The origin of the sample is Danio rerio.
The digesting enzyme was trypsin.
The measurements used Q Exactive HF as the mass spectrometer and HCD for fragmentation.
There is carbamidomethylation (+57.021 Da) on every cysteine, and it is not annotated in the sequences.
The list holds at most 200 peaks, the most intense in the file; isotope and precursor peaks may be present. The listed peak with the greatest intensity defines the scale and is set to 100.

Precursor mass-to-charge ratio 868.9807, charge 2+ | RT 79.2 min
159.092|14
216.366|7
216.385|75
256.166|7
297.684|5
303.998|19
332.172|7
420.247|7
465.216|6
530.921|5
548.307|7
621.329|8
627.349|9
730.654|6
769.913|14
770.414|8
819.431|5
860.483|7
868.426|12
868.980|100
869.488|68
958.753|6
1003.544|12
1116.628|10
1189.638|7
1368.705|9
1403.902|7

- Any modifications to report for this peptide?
  No, none to report.

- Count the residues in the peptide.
  The peptide has 16 residues.

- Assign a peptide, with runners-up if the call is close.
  {"VVGIDHIDQLVQSSVK": "firm"}

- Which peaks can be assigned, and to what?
  420.25 = y4, 548.31 = y5 +Q, 1003.54 = y9, 1116.63 = y10 +I, 627.35 = y11++ +H, 1368.71 = y12 +D, 769.91 = y14++ +GI, 819.43 = y15++ +V, 256.17 = b3 +VVG, 621.33 = b6 +IDH, 1189.64 = b11, 860.48 = parent-NH3++, 868.98 = parent++, 770.41 = y14++ 13C, 869.49 = parent++ 13C

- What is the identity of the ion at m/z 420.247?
  It is y4 at m/z 420.247: the last 4 residues (SSVK), charge 1+.